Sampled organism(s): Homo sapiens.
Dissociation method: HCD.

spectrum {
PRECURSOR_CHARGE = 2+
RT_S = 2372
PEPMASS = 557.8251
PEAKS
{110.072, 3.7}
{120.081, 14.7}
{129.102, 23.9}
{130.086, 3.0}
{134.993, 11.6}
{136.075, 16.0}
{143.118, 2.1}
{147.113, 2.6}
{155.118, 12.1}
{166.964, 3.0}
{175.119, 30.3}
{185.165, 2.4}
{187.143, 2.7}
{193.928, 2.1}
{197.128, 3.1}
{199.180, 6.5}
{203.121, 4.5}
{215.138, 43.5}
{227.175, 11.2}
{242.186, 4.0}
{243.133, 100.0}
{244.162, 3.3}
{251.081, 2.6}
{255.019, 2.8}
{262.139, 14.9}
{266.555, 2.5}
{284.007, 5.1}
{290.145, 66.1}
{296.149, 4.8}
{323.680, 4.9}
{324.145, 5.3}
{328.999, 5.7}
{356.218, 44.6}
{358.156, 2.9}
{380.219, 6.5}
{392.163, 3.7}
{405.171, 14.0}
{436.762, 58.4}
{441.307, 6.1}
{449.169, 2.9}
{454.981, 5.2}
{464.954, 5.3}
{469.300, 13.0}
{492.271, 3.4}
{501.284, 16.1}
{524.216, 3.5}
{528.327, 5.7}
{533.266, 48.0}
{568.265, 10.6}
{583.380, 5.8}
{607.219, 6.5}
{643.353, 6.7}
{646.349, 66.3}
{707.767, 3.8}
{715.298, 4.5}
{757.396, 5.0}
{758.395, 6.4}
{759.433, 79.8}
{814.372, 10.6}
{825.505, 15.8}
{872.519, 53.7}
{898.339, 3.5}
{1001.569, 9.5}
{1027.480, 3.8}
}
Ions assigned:
b2+ 243.133
y6+ 759.433
y5+ 646.349
y2+ 290.145
y7++ 436.762
y7+ 872.519
y4+ 533.266
b3+ 356.218
a2+ 215.138
y1+ 175.119
y8++ 501.284
b7+ 825.505
y3+ 405.171
b4+ 469.300
int IL 227.175
y8+ 1001.569
y6++ 380.219
int IL-CO 199.180
a4+ 441.307
y5++ 323.680
int LK 242.186
Proposed peptides:
#1 LEILLKDDR	0.99
Molecular formula: C49H87N13O16; Error: -3.3 ppm; Share of listed intensity explained: 73%; Cleavages seen: 8 of 8; Protein match: TBC1 domain family member 7 (TBC1D7, Q9P0N9); Species: Homo sapiens; Observed mass: 1113.636 Da; Residues whose order the peaks leave open: none